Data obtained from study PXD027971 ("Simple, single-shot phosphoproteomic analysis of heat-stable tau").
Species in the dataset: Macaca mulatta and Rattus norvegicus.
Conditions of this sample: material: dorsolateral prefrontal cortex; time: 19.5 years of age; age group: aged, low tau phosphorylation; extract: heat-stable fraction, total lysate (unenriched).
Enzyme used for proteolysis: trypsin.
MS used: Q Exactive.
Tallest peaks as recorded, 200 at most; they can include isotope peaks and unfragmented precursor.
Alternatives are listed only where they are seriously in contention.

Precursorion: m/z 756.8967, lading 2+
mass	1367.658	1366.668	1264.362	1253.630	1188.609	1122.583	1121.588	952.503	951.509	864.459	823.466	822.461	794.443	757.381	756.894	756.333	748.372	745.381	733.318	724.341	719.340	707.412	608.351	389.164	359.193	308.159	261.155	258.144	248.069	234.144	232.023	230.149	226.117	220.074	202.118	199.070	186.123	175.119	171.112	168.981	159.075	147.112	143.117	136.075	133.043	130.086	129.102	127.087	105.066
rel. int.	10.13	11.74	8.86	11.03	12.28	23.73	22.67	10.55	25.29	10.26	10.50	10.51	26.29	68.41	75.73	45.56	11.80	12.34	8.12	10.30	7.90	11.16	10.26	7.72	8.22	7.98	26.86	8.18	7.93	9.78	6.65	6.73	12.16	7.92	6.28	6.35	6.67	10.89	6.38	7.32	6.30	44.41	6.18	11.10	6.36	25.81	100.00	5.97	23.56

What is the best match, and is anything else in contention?
RAPSPVVSPTEMNK
Match probability: 99%

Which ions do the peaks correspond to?
y(1)-H2O 129.102
y(1)-NH3 130.086
y(1) 147.112
y(2) 261.155
b(6) 608.351
b(7) 707.412
y(6) 719.340
prec-NH3^2 748.372
prec^2 756.894
b(8) 794.443
b(11) 1121.588
b(11) isotope 1122.583
y(11) 1188.609
b(13) 1366.668

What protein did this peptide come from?
SH3 and multiple ankyrin repeat domains 2 (SHANK2, A0A5F7ZB84, Macaca mulatta), residues 1703 to 1716; the same sequence is also encoded elsewhere (other genes: 1).

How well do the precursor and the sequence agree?
Error in ppm: +1.5 (calculated m/z 756.8956).

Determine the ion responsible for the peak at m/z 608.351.
You are looking at b(6) at m/z 608.351, which corresponds to the first 6 residues (RAPSPV), charge 1+.

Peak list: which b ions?
b6, b7, b8, b11 and b13.